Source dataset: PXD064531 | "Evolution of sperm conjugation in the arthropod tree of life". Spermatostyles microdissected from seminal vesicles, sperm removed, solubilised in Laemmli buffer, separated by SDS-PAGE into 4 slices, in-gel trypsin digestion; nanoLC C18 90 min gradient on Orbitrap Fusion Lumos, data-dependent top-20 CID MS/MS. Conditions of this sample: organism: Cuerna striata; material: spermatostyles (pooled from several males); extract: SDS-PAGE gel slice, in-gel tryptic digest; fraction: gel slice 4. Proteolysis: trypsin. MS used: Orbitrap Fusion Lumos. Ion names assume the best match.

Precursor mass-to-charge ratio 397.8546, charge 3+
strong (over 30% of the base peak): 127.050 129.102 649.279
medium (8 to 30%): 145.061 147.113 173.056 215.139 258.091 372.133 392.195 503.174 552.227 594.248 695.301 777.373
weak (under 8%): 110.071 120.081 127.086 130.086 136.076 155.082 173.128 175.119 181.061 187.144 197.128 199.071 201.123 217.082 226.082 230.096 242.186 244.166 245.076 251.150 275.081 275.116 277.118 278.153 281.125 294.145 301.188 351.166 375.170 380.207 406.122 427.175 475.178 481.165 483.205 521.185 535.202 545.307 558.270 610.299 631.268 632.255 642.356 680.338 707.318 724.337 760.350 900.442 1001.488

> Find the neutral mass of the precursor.
Take the m/z, subtract 1.00728, multiply what remains by 3, and you get 1190.542 Da.

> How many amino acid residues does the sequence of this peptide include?
10 residues in total.

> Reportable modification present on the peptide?
Yes. Modification list: carbamidomethylation on C7.

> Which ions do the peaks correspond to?
ion	m/z
y1-H2O	129.10
y1-NH3	130.09
a2	145.06
y1	147.11
b2	173.06
int DE-CO	217.08
int PC(cam)-CO	230.10
int LK	242.19
int DE	245.08
int PC(cam)	258.09
int C(cam)N	275.08
y2	278.15
int PC(cam)N	372.13
y3-NH3	375.17
y3	392.20
int C(cam)NM	406.12
int PC(cam)NM	503.17
y4-NH3	535.20
y4	552.23
y5-NH3	632.26
y5	649.28
y6-NH3	760.35
y6	777.37
y8-H2O	1001.49

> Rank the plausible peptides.
GDELKPC(cam)NMK, probability 99%